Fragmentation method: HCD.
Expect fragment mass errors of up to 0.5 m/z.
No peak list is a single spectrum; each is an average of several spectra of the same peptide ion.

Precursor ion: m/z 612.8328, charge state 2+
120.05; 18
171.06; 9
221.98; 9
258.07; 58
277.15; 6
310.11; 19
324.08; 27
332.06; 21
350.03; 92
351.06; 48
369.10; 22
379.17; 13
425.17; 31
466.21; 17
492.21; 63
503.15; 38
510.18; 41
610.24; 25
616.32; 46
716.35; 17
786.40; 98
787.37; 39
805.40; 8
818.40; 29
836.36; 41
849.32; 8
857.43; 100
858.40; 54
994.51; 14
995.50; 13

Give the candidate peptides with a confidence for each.
ETHAAVLNLEK, 0.99

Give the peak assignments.
258.07 → y2-H2O
350.03 → b3-H2O
466.21 → b9-H2O(2+)
492.21 → b5-H2O
503.15 → y4
510.18 → b5
616.32 → y5
786.40 → y7
787.37 → y7 iso1
818.40 → b8-H2O
836.36 → b8
857.43 → y8
858.40 → y8 iso1
994.51 → y9

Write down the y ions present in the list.
y4, y5, y7, y8 and y9.

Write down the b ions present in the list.
b5 and b8.

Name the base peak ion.
The signal at m/z 857.43 corresponds to y8, namely the last 8 residues (AAVLNLEK), charge 1+.

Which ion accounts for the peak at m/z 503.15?
Identity of m/z 503.15: y4 - the last 4 residues (NLEK), charge 1+.